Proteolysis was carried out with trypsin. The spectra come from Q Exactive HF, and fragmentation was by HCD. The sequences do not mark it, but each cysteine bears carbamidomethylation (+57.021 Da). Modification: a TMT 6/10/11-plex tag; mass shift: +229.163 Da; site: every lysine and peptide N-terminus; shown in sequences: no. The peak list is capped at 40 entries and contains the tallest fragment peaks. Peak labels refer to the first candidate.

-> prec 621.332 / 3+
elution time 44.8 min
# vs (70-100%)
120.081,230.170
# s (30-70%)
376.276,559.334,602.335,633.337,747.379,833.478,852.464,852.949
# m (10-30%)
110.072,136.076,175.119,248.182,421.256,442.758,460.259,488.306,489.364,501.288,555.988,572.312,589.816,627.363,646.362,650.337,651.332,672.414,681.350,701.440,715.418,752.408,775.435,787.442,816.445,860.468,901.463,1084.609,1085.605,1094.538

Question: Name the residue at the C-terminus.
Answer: Arginine [R].

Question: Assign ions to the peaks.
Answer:
mz,ion
175.119,y1
421.256,y3
633.337,y5
747.379,y6
860.468,y7
460.259,b2
559.334,b3
672.414,b4
787.442,b5
120.081,immonium F
230.170,whole tag

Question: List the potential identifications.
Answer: TEVIDNTLNPDFVR
How sure: confident

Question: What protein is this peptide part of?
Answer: Copine-9 (Cpne9, Q5BJS7), residues 56 to 69 (not unique: other genes encoding it, 2).

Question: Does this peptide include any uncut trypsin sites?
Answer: Count: 0.